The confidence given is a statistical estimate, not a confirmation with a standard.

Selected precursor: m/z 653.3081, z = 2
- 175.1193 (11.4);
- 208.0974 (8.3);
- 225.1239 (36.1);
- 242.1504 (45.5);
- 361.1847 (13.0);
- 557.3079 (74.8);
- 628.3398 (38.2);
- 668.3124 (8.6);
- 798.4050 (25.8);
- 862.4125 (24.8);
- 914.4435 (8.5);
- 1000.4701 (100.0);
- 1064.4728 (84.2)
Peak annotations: 175.1193 y(1), 225.1239 b(2)-NH3, 242.1504 b(2), 361.1847 y(3), 557.3079 y(5), 628.3398 y(6), 862.4125 y(8), 1000.4701 y(10)-CH4SO, 1064.4728 y(10)
Best candidate: LQSDSM(+15.99)APVGER - 0.99
Modifications: oxidation on M6; Monoisotopic mass: 1304.6031 Da; Mass error: -1.1 ppm; Matched intensity: 89%; Bonds covered: 6 of 11; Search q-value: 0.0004

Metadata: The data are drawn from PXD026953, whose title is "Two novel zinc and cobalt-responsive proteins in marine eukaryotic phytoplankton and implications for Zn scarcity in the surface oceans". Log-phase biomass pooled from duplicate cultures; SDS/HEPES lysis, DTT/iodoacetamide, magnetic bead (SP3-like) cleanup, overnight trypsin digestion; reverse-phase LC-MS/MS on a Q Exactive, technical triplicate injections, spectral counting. Recorded for this sample: organism: Thalassiosira pseudonana; strain: CCMP1335; material: whole cells; treatment: cobalt added (no zinc); time: log phase; medium: EDTA-buffered trace metal seawater medium. The proteins underwent trypsin digestion. The measurements were made on Q Exactive.